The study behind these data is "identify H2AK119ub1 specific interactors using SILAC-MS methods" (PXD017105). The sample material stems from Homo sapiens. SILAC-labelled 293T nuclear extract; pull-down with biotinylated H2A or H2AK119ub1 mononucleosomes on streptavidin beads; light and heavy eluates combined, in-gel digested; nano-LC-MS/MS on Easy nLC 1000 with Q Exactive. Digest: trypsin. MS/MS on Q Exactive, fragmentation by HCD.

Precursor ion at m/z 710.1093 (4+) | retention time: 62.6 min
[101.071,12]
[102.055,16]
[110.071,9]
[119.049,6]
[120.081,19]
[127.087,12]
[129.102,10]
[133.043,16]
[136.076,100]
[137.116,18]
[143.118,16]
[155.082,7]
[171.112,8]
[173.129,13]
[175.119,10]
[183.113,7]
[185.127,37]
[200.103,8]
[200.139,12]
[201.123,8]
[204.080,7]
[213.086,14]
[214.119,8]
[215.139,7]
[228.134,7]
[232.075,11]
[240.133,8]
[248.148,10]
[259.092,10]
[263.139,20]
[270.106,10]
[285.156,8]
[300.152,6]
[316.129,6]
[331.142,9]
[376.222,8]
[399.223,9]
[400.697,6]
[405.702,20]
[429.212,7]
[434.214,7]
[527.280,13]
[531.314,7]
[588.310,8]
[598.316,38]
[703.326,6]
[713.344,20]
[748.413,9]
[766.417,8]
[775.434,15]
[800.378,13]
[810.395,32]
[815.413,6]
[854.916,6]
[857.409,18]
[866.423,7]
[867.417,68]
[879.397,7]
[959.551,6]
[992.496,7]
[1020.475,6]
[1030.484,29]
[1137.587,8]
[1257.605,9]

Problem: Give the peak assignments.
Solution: y1 185.127, y2 300.152, y3 399.223, y4 527.280, y5 598.316, y6 713.344, y7 810.395, y7 2+ 405.702, y8 867.417, y8 2+ 434.214, y9 1030.484, y11 1257.605, b7 766.417, b10 1137.587, b2-H2O 248.148, b7-H2O 748.413, a1 102.055, internal GP-CO 127.087, internal AV-CO 143.118, internal GP 155.082, internal AV 171.112, internal SI-CO 173.129, internal SI-H2O 183.113, internal AQ 200.103, internal NL-CO 200.139, internal SI 201.123, internal C[Carbamidomethyl]A-CO 204.080, internal PD 213.086, internal VN 214.119, internal IT 215.139, internal NL 228.134, internal C[Carbamidomethyl]A 232.075, internal EE 259.092, internal GPD 270.106, internal AVN 285.156, internal C[Carbamidomethyl]AV 331.142, imm(Q) 101.071, imm(C(cam)) 133.043, imm(Y) 136.076

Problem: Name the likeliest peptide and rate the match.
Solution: {"EK[Label:13C(6)15N(2)]ITAQSIEELC[Carbamidomethyl]AVNLYGPDAQVDR[Label:13C(6)15N(4)]": "99%"}

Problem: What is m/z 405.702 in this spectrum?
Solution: That peak, m/z 405.702, is y7 2+: the last 7 residues (PDAQVDR), charge 2+.

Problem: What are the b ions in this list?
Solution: b7 and b10.

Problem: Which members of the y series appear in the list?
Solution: y1, y2, y3, y4, y5, y6, y7, y8, y9 and y11.

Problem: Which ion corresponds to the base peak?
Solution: Identity of m/z 136.076: imm(Y) - the immonium ion of tyrosine.